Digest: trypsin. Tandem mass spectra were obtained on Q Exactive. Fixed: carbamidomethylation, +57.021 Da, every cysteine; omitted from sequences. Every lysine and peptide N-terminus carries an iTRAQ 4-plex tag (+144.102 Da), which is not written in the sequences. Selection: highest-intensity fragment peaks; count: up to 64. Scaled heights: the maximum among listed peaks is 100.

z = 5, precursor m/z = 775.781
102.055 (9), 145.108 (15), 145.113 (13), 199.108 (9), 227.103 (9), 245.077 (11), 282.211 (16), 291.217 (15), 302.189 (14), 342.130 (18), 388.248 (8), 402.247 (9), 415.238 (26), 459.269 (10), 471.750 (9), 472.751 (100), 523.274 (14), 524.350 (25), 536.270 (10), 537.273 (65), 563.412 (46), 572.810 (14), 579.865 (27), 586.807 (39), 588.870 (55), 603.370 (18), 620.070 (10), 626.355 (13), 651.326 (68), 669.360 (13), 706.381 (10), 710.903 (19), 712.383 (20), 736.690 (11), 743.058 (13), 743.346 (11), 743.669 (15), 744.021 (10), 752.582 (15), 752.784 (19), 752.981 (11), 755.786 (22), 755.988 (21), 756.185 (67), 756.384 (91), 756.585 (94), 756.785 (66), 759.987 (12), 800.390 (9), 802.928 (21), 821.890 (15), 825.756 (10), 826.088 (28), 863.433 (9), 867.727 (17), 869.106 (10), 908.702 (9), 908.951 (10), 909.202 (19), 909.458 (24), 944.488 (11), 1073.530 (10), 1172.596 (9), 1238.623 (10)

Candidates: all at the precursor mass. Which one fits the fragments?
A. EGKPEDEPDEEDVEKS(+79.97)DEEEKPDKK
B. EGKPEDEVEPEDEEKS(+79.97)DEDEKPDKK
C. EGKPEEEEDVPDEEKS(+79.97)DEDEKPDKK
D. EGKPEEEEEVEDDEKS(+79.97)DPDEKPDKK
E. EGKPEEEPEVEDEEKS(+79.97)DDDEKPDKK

B fits best. b and y ions matched in the spectrum: 13 for A, 18 for B, 11 for C, 9 for D and 9 for E.

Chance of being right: 0.99
Explained peaks: 102.055 imm E, 145.108 whole tag, 199.108 int. PE-28, 227.103 int. PE, 245.077 int. ED, 282.211 y2^2, 291.217 y1, 302.189 b3^2, 342.130 int. PED, 388.248 y4^2, 402.247 int. EK, 415.238 b5^2, 472.751 b6^2, 524.350 y5^2, 537.273 b7^2, 563.412 y2, 579.865 y6-18^2, 586.807 b8^2, 588.870 y6^2, 603.370 b3, 651.326 b9^2, 710.903 y8^2, 756.185 parent-98^5, 756.384 parent-98^5 M+1, 756.585 parent-98^5 M+2, 756.785 parent-98^5 M+3, 802.928 y10-98^2, 821.890 b12^2, 944.488 b6, 1073.530 b7, 1172.596 b8, 1238.623 y16-98^2